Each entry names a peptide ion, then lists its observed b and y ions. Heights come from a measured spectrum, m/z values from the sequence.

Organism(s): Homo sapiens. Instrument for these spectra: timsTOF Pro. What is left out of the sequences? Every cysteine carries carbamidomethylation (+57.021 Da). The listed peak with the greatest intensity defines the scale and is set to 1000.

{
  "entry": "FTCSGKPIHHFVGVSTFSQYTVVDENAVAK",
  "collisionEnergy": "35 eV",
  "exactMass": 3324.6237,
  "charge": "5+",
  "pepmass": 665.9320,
  "x": [317.218,496.186,502.298,631.341,656.816,681.302,706.351,734.861,746.368,784.396,827.912,845.436,929.465,944.505,995.486,1028.498,1045.552,1208.616,1468.715],
  "RelativeIntensity": [316,520,842,382,572,638,822,619,1000,421,691,290,651,553,237,467,211,342,59],
  "annotation": ["y3","b4","y5","y6","b11^2","b6","b12^2","b13^2","y7","b14^2","b15^2","y8","y17^2","y9","b18^2","b9","y10","y11","b13"]
}

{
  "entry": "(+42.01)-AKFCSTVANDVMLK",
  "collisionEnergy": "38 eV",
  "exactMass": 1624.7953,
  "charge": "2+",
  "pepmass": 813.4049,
  "x": [549.249,636.281,737.329,889.481,990.529,1077.561],
  "RelativeIntensity": [736,681,1000,879,648,868],
  "annotation": ["b4","b5","b6","y8","y9","y10"]
}

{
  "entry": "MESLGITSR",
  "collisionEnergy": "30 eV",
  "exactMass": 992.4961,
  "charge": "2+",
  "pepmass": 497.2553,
  "x": [348.122,363.199,476.283,518.228,533.304,646.388,733.420,862.463],
  "RelativeIntensity": [302,215,191,79,918,248,1000,360],
  "annotation": ["b3","y3","y4","b5","y5","y6","y7","y8"]
}

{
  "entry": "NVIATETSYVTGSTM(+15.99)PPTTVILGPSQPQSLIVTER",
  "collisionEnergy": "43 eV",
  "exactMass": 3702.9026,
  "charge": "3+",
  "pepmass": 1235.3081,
  "x": [327.203,504.278,677.870,706.381,729.378,730.446,762.923,1042.589,1067.099,1078.542,1236.611,1354.733,1411.754],
  "RelativeIntensity": [379,350,764,286,700,757,486,329,1000,336,843,293,421],
  "annotation": ["b3","y4","y12^2","y13^2","b7","y6","y14^2","y9","y20^2","b10","b12","y12","y13"]
}

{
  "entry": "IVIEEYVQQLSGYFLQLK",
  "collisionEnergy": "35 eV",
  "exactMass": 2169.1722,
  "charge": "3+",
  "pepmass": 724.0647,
  "x": [406.239,501.340,584.329,648.408,747.392,811.471,846.461,858.454,868.493,955.525,974.519,1068.609,1324.726],
  "RelativeIntensity": [1000,802,341,905,492,675,873,556,802,524,246,659,389],
  "annotation": ["y6^2","y4","b5","y5","b6","y6","b7","y14^2","y7","y8","b8","y9","y11"]
}

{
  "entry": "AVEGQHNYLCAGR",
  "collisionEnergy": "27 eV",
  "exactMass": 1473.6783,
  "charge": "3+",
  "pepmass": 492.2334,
  "x": [463.208,485.235,495.732,576.292,622.280,622.294,736.337,739.356,853.398,899.401],
  "RelativeIntensity": [320,340,1000,623,328,137,610,353,419,257],
  "annotation": ["y4","b5","y8^2","y5","b11^2","b6","b7","y6","y7","b8"]
}

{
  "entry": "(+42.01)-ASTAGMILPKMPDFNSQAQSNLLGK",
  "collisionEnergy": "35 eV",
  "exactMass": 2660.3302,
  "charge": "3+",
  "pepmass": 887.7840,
  "x": [711.355,808.894,830.473,958.532,1012.550,1045.564,1059.503,1231.133],
  "RelativeIntensity": [796,893,709,720,764,441,1000,957],
  "annotation": ["y13^2","b15^2","y8","y9","b10","y10","b20^2","y23^2"]
}

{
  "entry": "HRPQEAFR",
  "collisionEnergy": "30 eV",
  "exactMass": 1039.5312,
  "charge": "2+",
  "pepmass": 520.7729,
  "x": [393.224,648.321,650.326,747.378,866.427],
  "RelativeIntensity": [492,394,497,1000,377],
  "annotation": ["y3","b5","y5","y6","b7"]
}

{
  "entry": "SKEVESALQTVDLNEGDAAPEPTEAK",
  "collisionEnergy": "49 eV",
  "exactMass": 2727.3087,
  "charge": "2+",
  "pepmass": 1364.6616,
  "x": [771.388,842.425,913.463,972.500,1073.547],
  "RelativeIntensity": [630,902,826,1000,620],
  "annotation": ["y7","y8","y9","b9","b10"]
}

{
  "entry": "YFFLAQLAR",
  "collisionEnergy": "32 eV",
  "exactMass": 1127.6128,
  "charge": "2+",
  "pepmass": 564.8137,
  "x": [458.207,558.336,671.420,770.387,818.488],
  "RelativeIntensity": [592,1000,472,696,592],
  "annotation": ["b3","y5","y6","b6","y7"]
}

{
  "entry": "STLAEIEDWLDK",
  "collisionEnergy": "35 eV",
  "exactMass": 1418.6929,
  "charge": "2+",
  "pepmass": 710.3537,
  "x": [502.251,615.335,676.330,805.373,918.457,1045.484,1047.499,1118.536],
  "RelativeIntensity": [1000,588,1000,788,506,271,882,282],
  "annotation": ["b5","b6","y5","y6","y7","b9","y8","y9"]
}

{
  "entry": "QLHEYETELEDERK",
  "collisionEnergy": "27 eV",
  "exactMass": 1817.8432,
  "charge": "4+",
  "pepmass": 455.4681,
  "x": [274.145,303.214,432.257,508.251,547.283,574.775,671.315,676.326,789.410,918.453,1019.500],
  "RelativeIntensity": [219,303,532,438,293,716,1000,831,373,109,264],
  "annotation": ["y4^2","y2","y3","b4","y4","y9^2","b5","y5","y6","y7","y8"]
}

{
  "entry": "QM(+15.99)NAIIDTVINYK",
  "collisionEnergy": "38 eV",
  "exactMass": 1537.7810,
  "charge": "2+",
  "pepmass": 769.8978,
  "x": [424.219,537.303,574.265,636.372,852.446,965.530,1078.614,1263.694],
  "RelativeIntensity": [1000,388,909,661,504,760,570,545],
  "annotation": ["y3","y4","b5","y5","y7","y8","y9","y11"]
}

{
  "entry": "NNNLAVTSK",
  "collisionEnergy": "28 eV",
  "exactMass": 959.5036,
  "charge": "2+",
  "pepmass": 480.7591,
  "x": [234.145,335.193,434.261,456.220,505.298,527.257,618.382,732.425,814.405,846.468],
  "RelativeIntensity": [445,1000,327,315,701,382,406,480,189,386],
  "annotation": ["y2","y3","y4","b4","y5","b5","y6","y7","b8","y8"]
}